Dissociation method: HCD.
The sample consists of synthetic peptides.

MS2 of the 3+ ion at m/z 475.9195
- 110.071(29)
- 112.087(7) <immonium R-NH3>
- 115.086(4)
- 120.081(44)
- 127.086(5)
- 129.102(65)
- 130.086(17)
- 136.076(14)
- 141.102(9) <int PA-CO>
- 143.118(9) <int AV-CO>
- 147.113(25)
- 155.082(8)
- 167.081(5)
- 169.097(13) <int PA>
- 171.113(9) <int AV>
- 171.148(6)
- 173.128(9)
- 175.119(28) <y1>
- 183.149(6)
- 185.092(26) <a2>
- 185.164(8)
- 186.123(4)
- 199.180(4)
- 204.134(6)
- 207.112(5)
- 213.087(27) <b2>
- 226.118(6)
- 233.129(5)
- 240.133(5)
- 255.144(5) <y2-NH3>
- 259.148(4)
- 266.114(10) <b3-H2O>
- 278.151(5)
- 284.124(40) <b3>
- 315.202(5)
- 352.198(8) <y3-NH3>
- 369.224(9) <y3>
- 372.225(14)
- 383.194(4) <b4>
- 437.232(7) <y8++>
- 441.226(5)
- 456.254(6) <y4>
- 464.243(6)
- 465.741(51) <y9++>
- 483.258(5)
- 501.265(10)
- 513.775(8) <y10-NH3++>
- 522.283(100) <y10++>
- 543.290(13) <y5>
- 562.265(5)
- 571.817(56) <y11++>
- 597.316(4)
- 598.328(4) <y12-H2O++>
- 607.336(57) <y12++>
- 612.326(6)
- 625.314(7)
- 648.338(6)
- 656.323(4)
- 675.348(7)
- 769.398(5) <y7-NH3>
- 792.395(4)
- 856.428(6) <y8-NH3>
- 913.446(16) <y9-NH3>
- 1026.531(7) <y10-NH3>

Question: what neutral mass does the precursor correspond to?
(m/z − 1.00728) × 3 = 1424.737 Da.

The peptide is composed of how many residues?
The peptide has 14 residues.

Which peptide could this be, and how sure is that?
{"DPAVLGSSRSSPPR": "99%"}

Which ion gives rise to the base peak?
m/z 522.283 is y10++: the last 10 residues (LGSSRSSPPR), charge 2+.

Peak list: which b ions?
b2, b3 and b4.

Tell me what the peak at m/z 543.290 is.
Identity of m/z 543.290: y5 - the last 5 residues (SSPPR), charge 1+.

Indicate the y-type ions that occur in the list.
y1, y3, y4, y5, y8, y9, y10, y11 and y12.